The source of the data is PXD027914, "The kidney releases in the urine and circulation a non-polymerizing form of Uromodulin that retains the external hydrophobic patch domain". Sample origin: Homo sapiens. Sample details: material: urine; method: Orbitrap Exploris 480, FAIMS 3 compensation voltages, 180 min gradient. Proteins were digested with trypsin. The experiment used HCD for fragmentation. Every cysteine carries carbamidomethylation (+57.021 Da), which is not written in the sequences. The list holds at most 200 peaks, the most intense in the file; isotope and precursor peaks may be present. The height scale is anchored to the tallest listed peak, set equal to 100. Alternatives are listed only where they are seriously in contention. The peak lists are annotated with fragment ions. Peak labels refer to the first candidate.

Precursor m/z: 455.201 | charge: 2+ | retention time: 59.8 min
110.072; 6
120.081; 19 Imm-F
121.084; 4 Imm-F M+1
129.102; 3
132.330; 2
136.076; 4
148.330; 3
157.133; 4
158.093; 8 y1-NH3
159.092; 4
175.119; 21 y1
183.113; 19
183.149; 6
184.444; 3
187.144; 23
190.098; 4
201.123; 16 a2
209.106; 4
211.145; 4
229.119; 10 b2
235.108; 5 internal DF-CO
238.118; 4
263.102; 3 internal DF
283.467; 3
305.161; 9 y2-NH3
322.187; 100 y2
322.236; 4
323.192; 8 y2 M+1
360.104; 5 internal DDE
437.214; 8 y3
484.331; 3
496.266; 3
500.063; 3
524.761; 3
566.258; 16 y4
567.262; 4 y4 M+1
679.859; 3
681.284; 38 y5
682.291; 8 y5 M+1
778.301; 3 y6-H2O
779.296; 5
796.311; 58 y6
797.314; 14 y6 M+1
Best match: LDDEDFR
ID confidence: 99%
Bond coverage: 6 of 6 | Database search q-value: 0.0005 | Cleavage: one end was not made by the enzyme | Residues whose order the peaks leave open: none